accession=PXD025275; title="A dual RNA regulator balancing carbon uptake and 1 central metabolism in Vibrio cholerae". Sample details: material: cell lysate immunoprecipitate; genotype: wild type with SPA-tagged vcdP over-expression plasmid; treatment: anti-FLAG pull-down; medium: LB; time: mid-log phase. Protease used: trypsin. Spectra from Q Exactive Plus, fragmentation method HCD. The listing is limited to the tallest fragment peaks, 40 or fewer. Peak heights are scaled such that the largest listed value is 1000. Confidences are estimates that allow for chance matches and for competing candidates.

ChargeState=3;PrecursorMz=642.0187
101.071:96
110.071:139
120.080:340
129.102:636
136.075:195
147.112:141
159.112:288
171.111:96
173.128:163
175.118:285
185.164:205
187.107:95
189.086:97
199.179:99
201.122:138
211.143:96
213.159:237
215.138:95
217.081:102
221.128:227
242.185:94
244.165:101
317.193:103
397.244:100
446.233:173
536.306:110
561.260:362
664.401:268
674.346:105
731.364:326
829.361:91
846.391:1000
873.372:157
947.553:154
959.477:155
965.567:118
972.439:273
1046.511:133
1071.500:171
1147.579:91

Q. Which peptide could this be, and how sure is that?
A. KIPPEVLTSLN(deam)GIDEAAR
Conf.: 99%
Alternatives: -

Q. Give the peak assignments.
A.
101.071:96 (?)
110.071:139 (?)
120.080:340 (?)
129.102:636 (?)
136.075:195 (?)
147.112:141 (?)
159.112:288 (?)
171.111:96 (internal-GI)
173.128:163 (internal-SL-CO)
175.118:285 (y1)
185.164:205 (internal-VL-CO)
187.107:95 (?)
189.086:97 (internal-TS)
199.179:99 (?)
201.122:138 (internal-SL)
211.143:96 (internal-IP)
213.159:237 (internal-VL)
215.138:95 (internal-LT)
217.081:102 (?)
221.128:227 (?)
242.185:94 (b2)
244.165:101 (?)
317.193:103 (y3)
397.244:100 (?)
446.233:173 (y4)
536.306:110 (internal-PPEVL)
561.260:362 (y5)
664.401:268 (b6)
674.346:105 (y6)
731.364:326 (y7)
829.361:91 (y8-NH3)
846.391:1000 (y8)
873.372:157 (?)
947.553:154 (b9-H2O)
959.477:155 (y9)
965.567:118 (b9)
972.439:273 (?)
1046.511:133 (y10)
1071.500:171 (?)
1147.579:91 (?)

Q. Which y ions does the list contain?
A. y1, y3, y4, y5, y6, y7, y8, y9 and y10.

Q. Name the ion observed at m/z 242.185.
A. m/z 242.185 is assigned as b2, that is, the first 2 residues (KI), charge 1+.